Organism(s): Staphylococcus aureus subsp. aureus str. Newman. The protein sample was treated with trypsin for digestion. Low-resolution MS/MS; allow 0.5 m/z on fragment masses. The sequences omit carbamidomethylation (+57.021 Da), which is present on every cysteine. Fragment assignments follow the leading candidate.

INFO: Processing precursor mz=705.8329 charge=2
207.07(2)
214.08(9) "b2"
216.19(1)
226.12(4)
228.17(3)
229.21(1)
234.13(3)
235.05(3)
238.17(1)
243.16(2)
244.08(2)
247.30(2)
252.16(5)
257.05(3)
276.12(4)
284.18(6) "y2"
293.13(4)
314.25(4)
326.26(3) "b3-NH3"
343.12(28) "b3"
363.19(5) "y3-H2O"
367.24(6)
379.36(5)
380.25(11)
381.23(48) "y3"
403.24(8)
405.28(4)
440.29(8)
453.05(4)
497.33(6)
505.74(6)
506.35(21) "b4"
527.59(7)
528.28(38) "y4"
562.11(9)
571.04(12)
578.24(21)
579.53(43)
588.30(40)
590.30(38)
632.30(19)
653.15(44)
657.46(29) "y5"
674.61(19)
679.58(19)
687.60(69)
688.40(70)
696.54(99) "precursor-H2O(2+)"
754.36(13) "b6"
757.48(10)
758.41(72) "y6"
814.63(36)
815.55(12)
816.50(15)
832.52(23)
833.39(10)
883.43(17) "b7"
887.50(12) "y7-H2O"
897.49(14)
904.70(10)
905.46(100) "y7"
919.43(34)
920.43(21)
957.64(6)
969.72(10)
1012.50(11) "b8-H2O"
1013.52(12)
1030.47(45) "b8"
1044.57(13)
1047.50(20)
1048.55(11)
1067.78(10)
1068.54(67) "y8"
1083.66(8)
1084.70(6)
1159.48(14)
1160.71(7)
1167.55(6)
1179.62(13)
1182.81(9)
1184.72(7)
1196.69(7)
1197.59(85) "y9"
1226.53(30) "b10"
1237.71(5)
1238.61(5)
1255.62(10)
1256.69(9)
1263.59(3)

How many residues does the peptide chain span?
Number of residues: 11.

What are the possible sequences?
NVEYFTEM[Oxidation]PVR[Label:13C(6)15N(4)], almost certain